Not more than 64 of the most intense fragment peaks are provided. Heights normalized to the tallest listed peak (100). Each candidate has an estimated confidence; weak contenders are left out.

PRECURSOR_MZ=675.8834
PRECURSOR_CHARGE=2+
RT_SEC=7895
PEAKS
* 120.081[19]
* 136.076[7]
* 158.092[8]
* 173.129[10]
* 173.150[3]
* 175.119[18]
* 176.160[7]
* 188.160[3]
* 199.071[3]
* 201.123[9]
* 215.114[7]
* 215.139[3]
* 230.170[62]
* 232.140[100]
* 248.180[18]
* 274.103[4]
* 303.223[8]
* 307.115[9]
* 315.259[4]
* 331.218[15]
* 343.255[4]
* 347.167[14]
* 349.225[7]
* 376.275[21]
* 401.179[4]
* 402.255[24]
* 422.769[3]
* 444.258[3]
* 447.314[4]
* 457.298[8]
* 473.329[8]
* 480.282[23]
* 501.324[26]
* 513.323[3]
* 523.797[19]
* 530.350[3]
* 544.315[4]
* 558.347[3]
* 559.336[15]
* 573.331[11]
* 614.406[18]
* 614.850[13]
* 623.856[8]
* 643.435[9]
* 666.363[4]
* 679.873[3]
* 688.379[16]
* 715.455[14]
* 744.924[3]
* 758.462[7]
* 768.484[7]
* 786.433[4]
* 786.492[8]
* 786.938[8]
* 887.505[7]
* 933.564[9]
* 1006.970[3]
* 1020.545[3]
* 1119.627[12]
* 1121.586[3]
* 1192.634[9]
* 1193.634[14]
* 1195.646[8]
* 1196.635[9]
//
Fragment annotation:
175.119: y1
232.140: y2
347.167: y3
1020.545: y10
331.218: b1
402.255: b2
501.324: b3
614.406: b4
715.455: b5
786.492: b6
933.564: b7
1119.627: b9
158.092: y1-NH3
215.114: y2-NH3
401.179: y4-NH3
768.484: b6-H2O
303.223: a1
473.329: a3
215.139: int. LT
120.081: Imm-F
230.170: tag ion
Sequence: (+229.16)-TAVLTAFAN(+0.98)GR (99%)
Molecular formula: C57[13C]4H100N15[15N]O18 | Explained intensity: 54% | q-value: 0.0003 | Measured neutral mass: 1349.752 Da

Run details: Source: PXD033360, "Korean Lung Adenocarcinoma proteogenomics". Source species: Homo sapiens. The sample: material: lung tissue; clinical group: never-smoker lung adenocarcinoma without EGFR or ALK alteration; extract: tryptic peptides, high-pH reversed-phase fraction, global proteome; fraction: 12. The protease used was trypsin. Peptides were fragmented with HCD and the spectra were recorded on Q Exactive.